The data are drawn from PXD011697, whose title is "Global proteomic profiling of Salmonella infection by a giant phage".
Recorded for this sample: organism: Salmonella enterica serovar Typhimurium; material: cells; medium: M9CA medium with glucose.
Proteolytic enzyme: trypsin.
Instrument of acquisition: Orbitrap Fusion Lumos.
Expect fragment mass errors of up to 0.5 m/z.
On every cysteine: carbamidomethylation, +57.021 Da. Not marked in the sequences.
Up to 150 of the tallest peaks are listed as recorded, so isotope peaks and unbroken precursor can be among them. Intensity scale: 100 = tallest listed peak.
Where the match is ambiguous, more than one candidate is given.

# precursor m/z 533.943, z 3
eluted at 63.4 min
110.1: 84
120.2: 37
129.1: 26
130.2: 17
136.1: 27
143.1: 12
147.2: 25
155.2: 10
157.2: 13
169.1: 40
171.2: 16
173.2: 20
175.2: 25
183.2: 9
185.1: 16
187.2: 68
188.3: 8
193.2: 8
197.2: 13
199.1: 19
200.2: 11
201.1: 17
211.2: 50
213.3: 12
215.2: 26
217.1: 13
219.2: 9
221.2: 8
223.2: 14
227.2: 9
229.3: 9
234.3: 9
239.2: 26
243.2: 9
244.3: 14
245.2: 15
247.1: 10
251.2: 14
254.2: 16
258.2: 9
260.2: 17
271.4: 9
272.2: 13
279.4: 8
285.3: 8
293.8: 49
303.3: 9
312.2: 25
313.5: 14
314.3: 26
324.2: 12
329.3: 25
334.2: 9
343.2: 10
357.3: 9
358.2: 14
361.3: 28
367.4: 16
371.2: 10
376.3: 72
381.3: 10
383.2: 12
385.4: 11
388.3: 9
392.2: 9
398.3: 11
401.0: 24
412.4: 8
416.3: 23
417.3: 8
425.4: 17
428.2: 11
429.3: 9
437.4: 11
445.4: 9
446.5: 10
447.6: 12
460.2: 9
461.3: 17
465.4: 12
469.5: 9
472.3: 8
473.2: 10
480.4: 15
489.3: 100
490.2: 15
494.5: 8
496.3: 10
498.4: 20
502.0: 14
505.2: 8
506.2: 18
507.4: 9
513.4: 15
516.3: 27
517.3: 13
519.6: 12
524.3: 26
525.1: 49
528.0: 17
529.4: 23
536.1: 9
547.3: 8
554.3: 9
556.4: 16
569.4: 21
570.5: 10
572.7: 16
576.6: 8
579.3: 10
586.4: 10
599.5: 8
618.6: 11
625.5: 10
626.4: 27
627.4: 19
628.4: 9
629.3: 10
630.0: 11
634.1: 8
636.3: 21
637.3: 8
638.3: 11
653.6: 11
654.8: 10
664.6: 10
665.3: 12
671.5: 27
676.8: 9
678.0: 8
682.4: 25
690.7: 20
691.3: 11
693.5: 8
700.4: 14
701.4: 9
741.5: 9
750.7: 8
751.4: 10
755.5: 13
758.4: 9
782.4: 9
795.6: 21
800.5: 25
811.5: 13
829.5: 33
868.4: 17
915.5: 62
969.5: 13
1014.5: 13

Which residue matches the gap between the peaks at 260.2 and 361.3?
The peaks are 101.1 apart, matching threonine (T) with residue mass 101.0.

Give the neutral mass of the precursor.
It is 1598.807 Da, since (m/z − 1.00728) × 3 gives that value.

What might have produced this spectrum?
THHIPVDEFYTLK (high, 99%)

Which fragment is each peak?
Imm-H (110.1), Imm-F (120.2), Imm-Y (136.1), y1 (147.2), a2 (211.2), b2-18 (221.2), b2 (239.2), y2 (260.2), b5^2 (293.8), b6^2 or y3-18 (343.2), b3-18 (358.2), y3 (361.3), b3 (376.3), y6^2 or b7^2 (401.0), b8^2 (465.4), b4 (489.3), b4 M+1 (490.2), y4 (524.3), y9^2 (556.4), b5 (586.4), y5 (671.5), y6 or b7 (800.5), y7 (915.5), y8 (1014.5)

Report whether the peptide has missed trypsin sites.
Zero.